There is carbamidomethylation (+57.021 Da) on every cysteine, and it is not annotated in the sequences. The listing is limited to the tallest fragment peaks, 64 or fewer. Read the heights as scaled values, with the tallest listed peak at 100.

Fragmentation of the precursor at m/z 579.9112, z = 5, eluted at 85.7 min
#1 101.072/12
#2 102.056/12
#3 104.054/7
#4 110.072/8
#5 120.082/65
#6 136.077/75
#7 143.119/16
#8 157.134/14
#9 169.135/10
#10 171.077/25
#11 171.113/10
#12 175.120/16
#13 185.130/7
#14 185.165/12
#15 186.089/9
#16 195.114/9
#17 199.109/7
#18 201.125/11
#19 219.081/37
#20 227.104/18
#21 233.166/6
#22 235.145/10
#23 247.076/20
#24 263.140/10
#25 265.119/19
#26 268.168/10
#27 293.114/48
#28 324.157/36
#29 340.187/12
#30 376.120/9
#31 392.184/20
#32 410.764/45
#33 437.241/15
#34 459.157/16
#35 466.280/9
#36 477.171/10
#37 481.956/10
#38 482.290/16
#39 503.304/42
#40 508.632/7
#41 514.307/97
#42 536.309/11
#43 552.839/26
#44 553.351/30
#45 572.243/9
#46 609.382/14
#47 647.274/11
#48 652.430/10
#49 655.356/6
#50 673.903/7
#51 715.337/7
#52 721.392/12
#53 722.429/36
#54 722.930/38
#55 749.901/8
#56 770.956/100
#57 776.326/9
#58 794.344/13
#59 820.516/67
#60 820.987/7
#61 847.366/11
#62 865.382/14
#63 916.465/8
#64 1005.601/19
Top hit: DMETIGFAVYEVPPELVGQPAVHLKR 0.99
Calculated monoisotopic mass: 2894.5001 Da
Mass error: +6.7 ppm
Share of listed intensity explained: 87%
Bonds covered: 15 of 25
Order not shown by the fragments: D1-M2, I5-G6, V9-V12, G18-Q19, P20-A21, V22-K25
Assigned peaks: 175.120 (y1 +R), 652.430 (y5), 820.516 (y7 +PA), 410.764 (y7^2+), 1005.601 (y9 +GQ), 503.304 (y9^2+), 552.839 (y10^2+ +V), 609.382 (y11^2+ +L), 673.903 (y12^2+ +E), 722.429 (y13^2+ +P), 481.956 (y13^3+), 770.956 (y14^2+ +P), 514.307 (y14^3+), 247.076 (b2 +DM), 376.120 (b3 +E), 477.171 (b4 +T), 647.274 (b6 +IG), 794.344 (b7 +F), 865.382 (b8 +A), 466.280 (y8-NH3^2+), 459.157 (b4-H2O), 572.243 (b5-H2O), 776.326 (b7-H2O), 847.366 (b8-H2O), 219.081 (a2), 143.119 (internal IG-CO), 171.113 (internal IG), 186.089 (internal GQ), 195.114 (internal PP), 199.109 (internal PE-CO), 227.104 (internal PE), 235.145 (internal VY-CO), 263.140 (internal VY), 265.119 (internal YE-CO), 268.168 (internal PAV), 293.114 (internal YE), 324.157 (internal PPE), 340.187 (internal PEL), 392.184 (internal VYE), 437.241 (internal PPEL), 536.309 (internal PPELV), 101.072 (imm. Q), 102.056 (imm. E), 104.054 (imm. M), 110.072 (imm. H), 120.082 (imm. F), 136.077 (imm. Y), 482.290 (y13^3+ iso1), 722.930 (y13^2+ iso1)

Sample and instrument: Taxon: Homo sapiens. Conditions of this sample: extract: whole proteome; method: triplex SILAC (light/medium/heavy), basic reversed-phase fractionation, Q Exactive; silac mix: light DMSO, medium lenalidomide 1 uM, heavy lenalidomide 10 uM; fraction: 15. Proteins were subjected to digestion with trypsin. Ions fragmented via HCD.